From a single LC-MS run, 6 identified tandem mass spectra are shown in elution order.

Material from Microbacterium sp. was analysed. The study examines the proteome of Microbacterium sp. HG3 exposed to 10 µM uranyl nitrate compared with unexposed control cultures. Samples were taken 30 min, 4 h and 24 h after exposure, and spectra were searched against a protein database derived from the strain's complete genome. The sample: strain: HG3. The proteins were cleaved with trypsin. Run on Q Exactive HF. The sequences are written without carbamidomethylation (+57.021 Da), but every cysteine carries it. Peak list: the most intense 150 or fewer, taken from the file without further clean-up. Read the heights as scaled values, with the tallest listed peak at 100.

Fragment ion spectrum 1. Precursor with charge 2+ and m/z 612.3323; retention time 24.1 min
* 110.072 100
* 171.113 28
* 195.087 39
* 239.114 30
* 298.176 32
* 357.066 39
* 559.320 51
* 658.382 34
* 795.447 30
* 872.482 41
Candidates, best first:
1. TPVMHVSVTPR [0.90]
Error: +0.7 ppm; Backbone bonds with an ion: 4 of 10
Marked peaks:
* 559.320 = y_5
* 658.382 = y_6
* 795.447 = y_7
* 298.176 = b_3
* 171.113 = a_2
* 110.072 = imm(H)

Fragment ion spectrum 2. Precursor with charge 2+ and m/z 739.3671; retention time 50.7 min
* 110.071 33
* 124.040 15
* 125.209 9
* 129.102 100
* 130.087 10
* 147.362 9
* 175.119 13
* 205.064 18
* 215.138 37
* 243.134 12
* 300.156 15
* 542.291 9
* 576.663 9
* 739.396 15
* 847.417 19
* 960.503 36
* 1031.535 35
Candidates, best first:
1. IEGM[Oxidation]ALDDATNALK [0.90]
Error: +4.5 ppm; Backbone bonds with an ion: 5 of 13
Marked peaks:
* 847.417 = y_8
* 960.503 = y_9
* 1031.535 = y_10
* 243.134 = b_2
* 300.156 = b_3
* 129.102 = y_1-H2O
* 130.087 = y_1-NH3
* 215.138 = a_2
* 205.064 = internal-GM[Oxidation]

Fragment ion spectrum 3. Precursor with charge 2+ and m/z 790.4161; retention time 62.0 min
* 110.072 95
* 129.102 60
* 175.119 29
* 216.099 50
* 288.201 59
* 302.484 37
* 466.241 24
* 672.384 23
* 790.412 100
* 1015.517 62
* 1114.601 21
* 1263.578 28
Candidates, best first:
1. SQIHVDEVPTIWR [0.90]
Error: +1.4 ppm; Backbone bonds with an ion: 5 of 12
Marked peaks:
* 175.119 = y_1
* 672.384 = y_5
* 1015.517 = y_8
* 1114.601 = y_9
* 216.099 = b_2
* 466.241 = b_4
* 790.412 = prec 2+
* 110.072 = imm(H)

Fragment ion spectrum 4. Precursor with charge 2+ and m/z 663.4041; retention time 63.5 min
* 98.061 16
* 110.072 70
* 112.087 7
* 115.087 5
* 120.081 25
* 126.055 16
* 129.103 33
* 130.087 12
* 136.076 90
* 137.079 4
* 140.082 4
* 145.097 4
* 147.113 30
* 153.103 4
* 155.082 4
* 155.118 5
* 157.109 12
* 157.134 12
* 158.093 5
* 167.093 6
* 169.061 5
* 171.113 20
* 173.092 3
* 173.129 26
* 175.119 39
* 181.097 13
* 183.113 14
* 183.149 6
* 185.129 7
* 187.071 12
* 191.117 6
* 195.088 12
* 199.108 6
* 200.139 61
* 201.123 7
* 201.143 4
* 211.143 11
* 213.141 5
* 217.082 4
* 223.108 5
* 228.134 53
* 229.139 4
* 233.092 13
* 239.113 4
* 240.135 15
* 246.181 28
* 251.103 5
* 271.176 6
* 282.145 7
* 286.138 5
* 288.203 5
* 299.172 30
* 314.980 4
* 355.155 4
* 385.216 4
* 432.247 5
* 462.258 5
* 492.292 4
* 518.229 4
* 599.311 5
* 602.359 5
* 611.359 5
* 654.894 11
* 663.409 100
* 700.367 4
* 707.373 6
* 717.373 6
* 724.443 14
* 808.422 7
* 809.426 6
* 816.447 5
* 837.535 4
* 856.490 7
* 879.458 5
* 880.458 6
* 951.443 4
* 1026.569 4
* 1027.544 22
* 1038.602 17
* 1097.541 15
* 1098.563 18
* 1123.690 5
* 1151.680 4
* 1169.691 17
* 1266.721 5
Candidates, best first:
1. RGGGVALLLSNIR [0.90]
Error: -0.2 ppm; Backbone bonds with an ion: 6 of 12
Marked peaks:
* 175.119 = y_1
* 288.203 = y_2
* 602.359 = y_5
* 1169.691 = y_12
* 611.359 = b_7
* 724.443 = b_8
* 837.535 = b_9
* 1038.602 = b_11
* 1151.680 = b_12
* 157.109 = y_1-H2O
* 158.093 = y_1-NH3
* 271.176 = y_2-NH3
* 385.216 = y_3-NH3
* 1123.690 = a_12
* 654.894 = prec-NH3 2+
* 112.087 = imm(R-NH3)

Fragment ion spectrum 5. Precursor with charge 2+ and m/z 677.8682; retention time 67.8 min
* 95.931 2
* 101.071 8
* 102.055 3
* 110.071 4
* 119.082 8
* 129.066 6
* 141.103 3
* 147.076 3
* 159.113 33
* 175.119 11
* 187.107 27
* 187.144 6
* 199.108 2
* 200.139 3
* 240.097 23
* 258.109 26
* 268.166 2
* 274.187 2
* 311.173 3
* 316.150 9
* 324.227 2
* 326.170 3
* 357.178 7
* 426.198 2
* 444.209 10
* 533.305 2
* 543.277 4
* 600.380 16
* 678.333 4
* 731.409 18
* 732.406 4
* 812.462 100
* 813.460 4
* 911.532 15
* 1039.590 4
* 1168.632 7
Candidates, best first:
1. SVEQVPDLLAGAR [0.99]
Error: -2.5 ppm; Backbone bonds with an ion: 6 of 12
Marked peaks:
* 175.119 = y_1
* 600.380 = y_6
* 812.462 = y_8
* 911.532 = y_9
* 1039.590 = y_10
* 1168.632 = y_11
* 187.107 = b_2
* 316.150 = b_3
* 444.209 = b_4
* 543.277 = b_5
* 426.198 = b_4-H2O
* 159.113 = a_2
* 129.066 = internal-AG
* 240.097 = internal-EQ-H2O
* 258.109 = internal-EQ
* 326.170 = internal-PDL
* 357.178 = internal-VEQ
* 101.071 = imm(Q)
* 102.055 = imm(E)
* 813.460 = y_8 isotope

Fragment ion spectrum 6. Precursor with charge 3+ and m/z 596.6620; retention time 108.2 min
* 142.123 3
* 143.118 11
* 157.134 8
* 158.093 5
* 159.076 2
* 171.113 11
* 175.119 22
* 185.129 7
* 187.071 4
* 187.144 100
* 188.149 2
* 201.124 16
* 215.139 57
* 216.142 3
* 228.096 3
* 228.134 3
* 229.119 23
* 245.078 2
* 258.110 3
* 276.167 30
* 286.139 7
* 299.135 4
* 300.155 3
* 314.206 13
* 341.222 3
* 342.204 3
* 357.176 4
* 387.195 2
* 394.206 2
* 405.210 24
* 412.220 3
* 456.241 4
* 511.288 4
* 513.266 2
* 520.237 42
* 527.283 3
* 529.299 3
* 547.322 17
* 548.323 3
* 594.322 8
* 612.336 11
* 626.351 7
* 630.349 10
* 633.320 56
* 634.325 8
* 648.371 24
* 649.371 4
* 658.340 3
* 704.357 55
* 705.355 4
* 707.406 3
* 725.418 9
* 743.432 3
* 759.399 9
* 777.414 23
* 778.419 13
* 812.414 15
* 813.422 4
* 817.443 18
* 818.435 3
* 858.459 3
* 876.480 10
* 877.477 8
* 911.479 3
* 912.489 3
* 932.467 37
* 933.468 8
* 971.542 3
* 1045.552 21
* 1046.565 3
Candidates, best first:
1. TLVAGSTILDLALDETR [0.99]
Error: -1.9 ppm; Backbone bonds with an ion: 13 of 16
Marked peaks:
* 175.119 = y_1
* 276.167 = y_2
* 405.210 = y_3
* 520.237 = y_4
* 633.320 = y_5
* 704.357 = y_6
* 817.443 = y_7
* 932.467 = y_8
* 1045.552 = y_9
* 215.139 = b_2
* 314.206 = b_3
* 529.299 = b_6
* 630.349 = b_7
* 743.432 = b_8
* 971.542 = b_10
* 158.093 = y_1-NH3
* 387.195 = y_3-H2O
* 511.288 = b_6-H2O
* 612.336 = b_7-H2O
* 725.418 = b_8-H2O
* 187.144 = a_2
* 157.134 = internal-LA-CO
* 185.129 = internal-LA
* 201.124 = internal-LD-CO
* 228.134 = internal-VAG
* 229.119 = internal-LD
* 245.078 = internal-DE
* 300.155 = internal-DLA
* 342.204 = internal-ILD
* 188.149 = a_2 isotope
* 216.142 = b_2 isotope
* 634.325 = y_5 isotope
* 705.355 = y_6 isotope
* 933.468 = y_8 isotope
Likely co-fragmented peptide: LGVADAVADVVETGTTLR (3+), giving b_2 171.113, b_6 527.283, y_5 547.322, b_7 626.351, y_6 648.371, y_7 777.414, b_9 812.414, y_8 876.480, b_10 911.479